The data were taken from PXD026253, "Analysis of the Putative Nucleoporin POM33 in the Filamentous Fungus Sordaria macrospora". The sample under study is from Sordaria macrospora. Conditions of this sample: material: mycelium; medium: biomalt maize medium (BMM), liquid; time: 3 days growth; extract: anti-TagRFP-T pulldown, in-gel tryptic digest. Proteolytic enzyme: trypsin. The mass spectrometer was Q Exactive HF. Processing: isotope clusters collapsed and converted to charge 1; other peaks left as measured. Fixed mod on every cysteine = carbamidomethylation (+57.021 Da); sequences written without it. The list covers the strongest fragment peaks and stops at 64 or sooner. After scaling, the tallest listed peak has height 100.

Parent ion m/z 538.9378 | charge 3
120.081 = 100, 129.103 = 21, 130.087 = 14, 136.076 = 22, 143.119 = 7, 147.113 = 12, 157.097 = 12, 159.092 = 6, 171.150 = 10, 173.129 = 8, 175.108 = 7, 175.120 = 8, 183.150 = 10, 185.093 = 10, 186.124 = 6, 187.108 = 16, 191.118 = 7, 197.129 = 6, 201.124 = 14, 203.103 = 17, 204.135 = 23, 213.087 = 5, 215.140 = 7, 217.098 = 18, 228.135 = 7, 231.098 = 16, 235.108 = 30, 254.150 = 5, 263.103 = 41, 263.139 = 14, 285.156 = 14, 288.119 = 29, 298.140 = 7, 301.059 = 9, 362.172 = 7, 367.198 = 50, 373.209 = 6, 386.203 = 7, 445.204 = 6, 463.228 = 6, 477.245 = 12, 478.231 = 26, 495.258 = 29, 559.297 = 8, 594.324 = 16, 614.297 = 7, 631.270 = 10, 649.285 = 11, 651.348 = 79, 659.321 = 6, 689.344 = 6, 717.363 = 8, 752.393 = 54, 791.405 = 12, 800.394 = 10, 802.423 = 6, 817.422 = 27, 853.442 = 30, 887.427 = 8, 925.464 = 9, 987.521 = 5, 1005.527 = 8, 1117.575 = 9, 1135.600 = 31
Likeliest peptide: FDVTEGLTTGVQYGK (99%)
PTMs: none | Elemental formula: C72H111N17O25 | Calculated mass: 1613.7937 Da | Precursor error: -1.3 ppm | Cleavages seen: 11 of 14 | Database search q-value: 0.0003 | Source protein: Cytochrome P450 (SMACR_05258, A0A8S8ZUG8) | Species: Sordaria macrospora
Fragment annotation: immonium F at 120.08; y(6) at 651.35; y(7) at 752.39; y(3) at 367.20; b(2) at 263.10; y(8) at 853.44; a(2) at 235.11; y(4) at 495.26; internal TEG at 288.12; y(4)-NH3 at 478.23; y(2) at 204.14; immonium Y at 136.08; y(1)-H2O at 129.10; internal TT at 203.10; internal TE at 231.10; y(5) at 594.32; y(2)-NH3 at 187.11; y(1)-NH3 at 130.09; internal VT at 201.12; internal GVQ at 285.16; y(1) at 147.11; y(4)-H2O at 477.25; internal GV at 157.10; b(6) at 649.29; internal TT-H2O at 185.09; b(6)-H2O at 631.27; internal VT-CO at 173.13; y(10)-H2O at 1005.53; internal TGVQ at 386.20; internal LT at 215.14; b(3) at 362.17; internal TT-CO at 175.11; internal VQ at 228.14; internal LT-H2O at 197.13; b(4)-H2O at 445.20; y(2)-H2O at 186.12; internal GLTT at 373.21; internal TE-H2O at 213.09